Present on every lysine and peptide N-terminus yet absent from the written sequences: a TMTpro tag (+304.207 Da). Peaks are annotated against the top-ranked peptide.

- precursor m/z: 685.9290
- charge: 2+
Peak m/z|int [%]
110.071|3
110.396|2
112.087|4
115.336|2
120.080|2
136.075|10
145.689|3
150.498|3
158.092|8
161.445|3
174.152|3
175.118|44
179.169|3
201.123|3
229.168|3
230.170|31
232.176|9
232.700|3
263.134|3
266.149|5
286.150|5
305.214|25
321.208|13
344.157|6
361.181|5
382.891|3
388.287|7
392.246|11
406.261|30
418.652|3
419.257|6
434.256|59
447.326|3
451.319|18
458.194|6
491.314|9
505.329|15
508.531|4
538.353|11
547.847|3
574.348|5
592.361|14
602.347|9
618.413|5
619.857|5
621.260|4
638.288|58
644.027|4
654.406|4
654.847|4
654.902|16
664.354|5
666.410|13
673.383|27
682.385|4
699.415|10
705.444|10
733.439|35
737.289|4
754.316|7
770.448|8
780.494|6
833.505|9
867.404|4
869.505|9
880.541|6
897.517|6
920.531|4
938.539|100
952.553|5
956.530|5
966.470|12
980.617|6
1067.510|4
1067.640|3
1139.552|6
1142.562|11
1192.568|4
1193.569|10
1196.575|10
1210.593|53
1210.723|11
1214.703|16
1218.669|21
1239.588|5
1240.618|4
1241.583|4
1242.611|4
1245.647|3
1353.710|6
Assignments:
451.319 → y1 +K
538.353 → y2 +S
666.410 → y3 +Q
880.541 → y5 +TI
392.246 → b1 +S
491.314 → b2 +V
592.361 → b3 +T
705.444 → b4 +I
833.505 → b5 +Q
920.531 → b6 +S
574.348 → b3-H2O
305.214 → cleaved tag
Top candidate: SVTIQSK
Confidence: probable, 90%
PTMs: only the fixed ones
Calculated mass: 1369.8426 Da
Precursor mass error: +0.6 ppm
Matched intensity: 14%
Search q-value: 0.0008
Source protein: Small ribosomal subunit protein uS9m (Mrps9, Q9D7N3)
Protein positions: 241-247
Taxon: Mus musculus
Order not fixed by the main ion series: none

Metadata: Sampled organism(s): Mus musculus. Recorded for this sample: strain: C57BL/6J; genotype: wild type; mixed in run: ages 6, 15, 24 and 30 months. Digest: trypsin. The mass spectrometer used for acquisition was Orbitrap Fusion Lumos.